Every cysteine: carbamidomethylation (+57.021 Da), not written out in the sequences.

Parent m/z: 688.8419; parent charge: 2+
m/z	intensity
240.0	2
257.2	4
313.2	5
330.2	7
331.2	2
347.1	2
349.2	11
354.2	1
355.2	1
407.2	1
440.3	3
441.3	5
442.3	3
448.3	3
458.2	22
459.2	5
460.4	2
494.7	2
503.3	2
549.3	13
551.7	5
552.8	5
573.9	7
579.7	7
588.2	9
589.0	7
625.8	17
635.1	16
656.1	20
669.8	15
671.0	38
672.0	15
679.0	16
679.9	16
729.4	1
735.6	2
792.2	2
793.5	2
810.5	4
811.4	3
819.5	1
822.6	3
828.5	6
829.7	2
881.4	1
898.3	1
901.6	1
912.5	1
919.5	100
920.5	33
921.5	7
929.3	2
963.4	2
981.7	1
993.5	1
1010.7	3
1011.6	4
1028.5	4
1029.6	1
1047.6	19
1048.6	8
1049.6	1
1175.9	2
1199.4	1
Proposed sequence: NSQQPSSVTVSSR
Match confidence: confident
Close rivals: n/a
Mass error: +0.1 ppm; Intensity explained: 56%; Backbone bonds with an ion: 8 of 12; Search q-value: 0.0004; Residues whose order the peaks leave open: N1-S2, S11-R13
Assignments: b3-NH3 at 313.2, b3 at 330.2, y3 at 349.2, b4-H2O at 440.3, b4-NH3 at 441.3, y4 at 448.3, b4 at 458.2, b4 iso1 at 459.2, y5 at 549.3, y11++ at 588.2, precursor-H2O++ at 679.9, b7 at 729.4, b8-H2O at 810.5, y8 at 822.6, b8 at 828.5, y9 at 919.5, y9 iso1 at 920.5, b9 at 929.3, b10-H2O at 1010.7, b10-NH3 at 1011.6, b10 at 1028.5, y10 at 1047.6, y10 iso1 at 1048.6

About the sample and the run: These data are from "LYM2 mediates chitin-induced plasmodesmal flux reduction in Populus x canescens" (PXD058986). The sample is from Populus tremula x Populus alba. Protease for the digest: trypsin. Analysis was carried out on LTQ Orbitrap Velos. Fragment tolerance: 0.5 m/z.